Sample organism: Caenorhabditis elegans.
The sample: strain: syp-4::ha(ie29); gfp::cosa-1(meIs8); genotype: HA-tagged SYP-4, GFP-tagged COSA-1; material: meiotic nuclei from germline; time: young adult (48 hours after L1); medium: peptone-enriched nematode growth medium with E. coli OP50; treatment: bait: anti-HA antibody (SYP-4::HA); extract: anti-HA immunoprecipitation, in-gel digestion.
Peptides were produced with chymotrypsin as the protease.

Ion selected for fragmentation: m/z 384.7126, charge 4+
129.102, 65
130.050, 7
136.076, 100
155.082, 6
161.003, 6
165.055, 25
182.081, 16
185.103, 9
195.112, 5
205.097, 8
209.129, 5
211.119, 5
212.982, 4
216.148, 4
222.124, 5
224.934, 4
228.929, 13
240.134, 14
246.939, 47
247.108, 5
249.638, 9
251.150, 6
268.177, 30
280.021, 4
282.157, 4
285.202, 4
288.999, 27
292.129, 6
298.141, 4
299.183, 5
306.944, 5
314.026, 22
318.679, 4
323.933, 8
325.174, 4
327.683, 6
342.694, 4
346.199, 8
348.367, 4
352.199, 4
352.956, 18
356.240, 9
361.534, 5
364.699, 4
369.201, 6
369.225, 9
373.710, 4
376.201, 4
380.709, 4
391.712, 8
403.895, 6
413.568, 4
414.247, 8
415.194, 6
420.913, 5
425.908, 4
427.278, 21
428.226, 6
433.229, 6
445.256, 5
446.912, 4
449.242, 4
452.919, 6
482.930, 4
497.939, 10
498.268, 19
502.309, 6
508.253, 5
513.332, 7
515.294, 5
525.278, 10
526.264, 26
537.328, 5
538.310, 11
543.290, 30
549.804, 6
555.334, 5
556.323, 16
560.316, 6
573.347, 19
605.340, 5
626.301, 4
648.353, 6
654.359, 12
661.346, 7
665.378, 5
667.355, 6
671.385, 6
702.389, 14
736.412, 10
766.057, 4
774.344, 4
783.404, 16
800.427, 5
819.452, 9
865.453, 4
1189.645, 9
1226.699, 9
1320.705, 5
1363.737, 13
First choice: KREEKEAARKQY 99%
Theoretical neutral mass: 1534.8216 Da; Precursor error: -0.2 ppm; Share of listed intensity explained: 38%; Backbone bonds with an ion: 9 of 11; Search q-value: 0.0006; Protein match: 39S ribosomal protein L1, mitochondrial (mrpl-1, Q7KPW7); Protein positions: 49-60; Protein's organism: Caenorhabditis elegans; Cleavage: one end was not made by the enzyme
Fragment annotation:
mz,ion
136.08,imm Y
182.08,y1+
268.18,b2-NH3+
285.20,b2+
292.13,y2-H2O+
299.18,int(AAR)
327.68,b5-NH3++
356.24,int(ARK)
391.71,b6-H2O++
414.25,b3+
415.19,int(REE)
427.28,int(AARK)
428.23,int(EAAR)
433.23,y7++
515.29,a4+
525.28,b4-H2O+
526.26,b4-NH3+
543.29,b4+
549.80,b9++
605.34,b10-NH3++
648.35,y5-NH3+
654.36,b5-NH3+
665.38,y5+
671.39,b5+
736.41,y6+
783.40,b6-NH3+
800.43,b6+
865.45,y7+
1226.70,b10+